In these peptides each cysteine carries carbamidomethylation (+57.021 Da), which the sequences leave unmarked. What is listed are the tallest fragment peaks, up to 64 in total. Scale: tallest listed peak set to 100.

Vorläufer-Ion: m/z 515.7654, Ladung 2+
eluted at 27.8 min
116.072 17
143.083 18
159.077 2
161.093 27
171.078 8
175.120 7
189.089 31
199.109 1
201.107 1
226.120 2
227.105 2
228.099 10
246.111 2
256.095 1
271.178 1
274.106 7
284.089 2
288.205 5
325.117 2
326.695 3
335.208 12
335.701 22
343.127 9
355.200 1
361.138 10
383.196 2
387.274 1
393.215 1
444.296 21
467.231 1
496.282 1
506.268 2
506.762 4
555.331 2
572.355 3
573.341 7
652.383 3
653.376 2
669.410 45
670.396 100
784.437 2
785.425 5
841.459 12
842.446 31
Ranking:
1) STGDPQ[+0.9840]GVIR - secure
Formula: C42H71N13O17; Matched intensity: 71%; Bonds covered: 8 of 9; From protein: Tyrosine-protein kinase BTK (BTK, Q06187); Taxon: Homo sapiens; Precursor neutral mass: 1029.516 Da; Order taken from the database: S1-T2
Peak identities: 175.120 = y1, 288.205 = y2, 387.274 = y3, 444.296 = y4, 573.341 = y5, 670.396 = y6, 335.701 = y6++, 785.425 = y7, 393.215 = y7++, 842.446 = y8, 189.089 = b2, 246.111 = b3, 361.138 = b4, 271.178 = y2-NH3, 171.078 = b2-H2O, 228.099 = b3-H2O, 343.127 = b4-H2O, 161.093 = a2, 506.762 = precursor-H2O++, 159.077 = int. TG, 199.109 = int. PQ[+0.9840]-CO, 227.105 = int. PQ[+0.9840], 256.095 = int. TGD-H2O, 274.106 = int. TGD, 383.196 = int. PQ[+0.9840]GV, 496.282 = int. PQ[+0.9840]GVI

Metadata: The sample analysed here came from Homo sapiens. The digesting enzyme was trypsin. Precursor fragmentation: HCD.